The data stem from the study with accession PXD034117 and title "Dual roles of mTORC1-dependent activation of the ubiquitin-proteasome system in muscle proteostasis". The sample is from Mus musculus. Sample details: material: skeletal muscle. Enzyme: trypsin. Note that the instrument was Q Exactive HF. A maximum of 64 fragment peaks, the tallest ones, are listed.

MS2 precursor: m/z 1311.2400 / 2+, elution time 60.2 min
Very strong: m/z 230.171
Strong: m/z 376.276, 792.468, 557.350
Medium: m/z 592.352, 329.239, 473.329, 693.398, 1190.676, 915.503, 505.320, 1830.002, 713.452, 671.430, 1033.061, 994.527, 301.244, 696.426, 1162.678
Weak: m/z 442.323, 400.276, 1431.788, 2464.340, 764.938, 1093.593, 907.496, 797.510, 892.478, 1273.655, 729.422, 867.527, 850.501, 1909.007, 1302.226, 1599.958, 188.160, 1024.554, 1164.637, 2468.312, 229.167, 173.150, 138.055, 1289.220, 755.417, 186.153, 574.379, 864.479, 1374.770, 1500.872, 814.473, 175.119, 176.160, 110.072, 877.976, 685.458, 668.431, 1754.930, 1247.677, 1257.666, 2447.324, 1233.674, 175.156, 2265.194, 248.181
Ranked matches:
  [TMT6plex]-VLDRPGPPEGPLAVSDVTSEK[TMT6plex] - 0.99
Mods: a TMT 6/10/11-plex tag on the N-terminus and a TMT 6/10/11-plex tag on K21
Theoretical neutral mass: 2620.4478 Da
Error: +6.7 ppm
Protein match: Titin (Ttn, A2ASS6)
Residues: 23340-23360
Organism: Mus musculus
Observed mass: 2620.465 Da
Annotated peaks:
ion	m/z
cleaved tag	230.171
a1	301.244
b1	329.239
y1	376.276
b2	442.323
y2	505.320
b3	557.350
y3	592.352
a4	685.458
y4	693.398
b4-NH3	696.426
b4	713.452
b12 2+	729.422
b13 2+	764.938
y5	792.468
b14 2+	814.473
b6-NH3	850.501
b6	867.527
y15 2+	877.976
y6	907.496
b16 2+	915.503
y7	994.527
y18-NH3 2+	1024.554
y18 2+	1033.061
y8	1093.593
a9	1162.678
y9	1164.637
b9	1190.676
precursor-H2O 2+	1302.226
y11	1374.770
y12	1431.788
y15	1754.930
b16	1830.002
y17	1909.007